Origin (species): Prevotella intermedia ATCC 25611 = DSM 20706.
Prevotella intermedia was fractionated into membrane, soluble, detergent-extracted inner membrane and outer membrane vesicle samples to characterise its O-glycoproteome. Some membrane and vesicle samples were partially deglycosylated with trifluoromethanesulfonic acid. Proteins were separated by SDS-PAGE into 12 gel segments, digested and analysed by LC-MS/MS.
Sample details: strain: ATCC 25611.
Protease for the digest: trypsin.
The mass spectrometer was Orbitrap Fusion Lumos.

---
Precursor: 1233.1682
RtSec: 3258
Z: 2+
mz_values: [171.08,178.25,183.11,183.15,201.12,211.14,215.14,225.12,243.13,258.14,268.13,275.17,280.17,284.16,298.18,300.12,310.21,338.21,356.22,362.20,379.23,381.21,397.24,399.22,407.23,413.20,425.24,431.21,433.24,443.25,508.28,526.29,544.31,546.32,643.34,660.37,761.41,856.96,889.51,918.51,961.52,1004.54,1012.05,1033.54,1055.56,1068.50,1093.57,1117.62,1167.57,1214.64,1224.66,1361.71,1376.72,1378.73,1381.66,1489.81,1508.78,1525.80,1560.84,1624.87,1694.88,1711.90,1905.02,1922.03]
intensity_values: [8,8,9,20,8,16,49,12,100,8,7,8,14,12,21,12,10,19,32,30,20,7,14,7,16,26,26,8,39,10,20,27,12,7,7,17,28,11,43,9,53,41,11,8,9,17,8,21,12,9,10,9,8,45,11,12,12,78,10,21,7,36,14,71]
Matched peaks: 243.13 (b2); 1525.80 (y13); 1922.03 (y17); 961.52 (y17++); 215.14 (a2); 1378.73 (y12); 889.51 (y8); 1004.54 (y9); 433.24 (y4); 1711.90 (y15); 356.22 (b3); 362.20 (y3); 761.41 (y7); 526.29 (b5-H2O); 425.24 (b4-H2O); 1624.87 (y14); 298.18 (int(PIS)); 1117.62 (y10); 183.15 (int(PI-CO)); 338.21 (b3-H2O); 660.37 (y6); 211.14 (int(PI)); 280.17 (int(PIS-H2O)); 397.24 (int(PISV)); 1905.02 (y17-NH3); 225.12 (b2-H2O); 1508.78 (y13-NH3); 1012.05 (y18++); 1224.66 (prec-NH3++); 443.25 (b4); 1055.56 (y19++); 1361.71 (y12-NH3); 183.11 (int(IS-H2O)); 1214.64 (y11-NH3); 258.14 (y2-NH3); 201.12 (int(IS)); 275.17 (y2); 546.32 (y5); 643.34 (y6-NH3); 399.22 (int(ISTP)); 1694.88 (y15-NH3)
Top hit: ELISTPISVFFNIDKTNIASQK, probability 99%
Modified residues: none | Formula: C112H181N27O35 | Intensity explained: 79% | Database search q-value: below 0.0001